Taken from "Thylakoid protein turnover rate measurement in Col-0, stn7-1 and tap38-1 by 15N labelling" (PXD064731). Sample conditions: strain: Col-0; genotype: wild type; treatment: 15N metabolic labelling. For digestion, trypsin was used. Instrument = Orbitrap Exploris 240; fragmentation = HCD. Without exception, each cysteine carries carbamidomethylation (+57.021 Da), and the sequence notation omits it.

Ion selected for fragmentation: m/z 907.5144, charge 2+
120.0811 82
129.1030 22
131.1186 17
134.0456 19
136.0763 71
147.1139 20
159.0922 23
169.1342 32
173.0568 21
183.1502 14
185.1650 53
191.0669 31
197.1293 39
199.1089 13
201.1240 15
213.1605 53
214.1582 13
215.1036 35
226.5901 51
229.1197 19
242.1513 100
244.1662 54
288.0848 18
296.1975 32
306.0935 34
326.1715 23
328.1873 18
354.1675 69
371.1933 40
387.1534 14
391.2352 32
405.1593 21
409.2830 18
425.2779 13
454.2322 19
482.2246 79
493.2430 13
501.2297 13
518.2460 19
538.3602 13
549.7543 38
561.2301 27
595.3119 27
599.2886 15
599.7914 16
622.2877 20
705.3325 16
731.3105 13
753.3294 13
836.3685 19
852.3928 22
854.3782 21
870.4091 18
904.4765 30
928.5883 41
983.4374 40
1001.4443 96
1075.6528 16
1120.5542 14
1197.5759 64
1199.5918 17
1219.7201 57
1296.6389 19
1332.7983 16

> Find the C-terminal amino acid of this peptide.
K, lysine.

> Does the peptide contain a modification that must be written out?
Yes. On the peptide: cyclisation to pyroglutamate on the N-terminus.

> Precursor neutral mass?
1813.014 Da, calculated as (m/z − 1.00728) × 2.

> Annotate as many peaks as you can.
y1+ +K 147.11; y2+ +P 244.17; y3+ +F 391.24; y8+ 928.59; y9+ +F 1075.65; y11+ +GS 1219.72; y12+ +L 1332.80; b3+ +[Gln->pyro-Glu]-QEL 354.17; b4+ +Q 482.22; b5+ +L 595.31; y1-H2O+ 129.10; a3+ 326.17; a4+ 454.23; internal-ELQ 371.19; internal-PTIL 425.28; internal-PTILL 538.36; imm. F 120.08

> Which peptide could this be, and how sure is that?
[Gln->pyro-Glu]-QELQLGSFPTILLFPK
Certainty: confident
Other possibilities: none close

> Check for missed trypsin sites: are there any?
The peptide contains none.

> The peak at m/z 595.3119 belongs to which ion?
Peak at m/z 595.3119, assigned b5+: the first 5 residues (QELQL), charge 1+.

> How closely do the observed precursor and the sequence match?
Expected m/z 907.5086; deviation +6.4 ppm.

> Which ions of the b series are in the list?
b3, b4 and b5.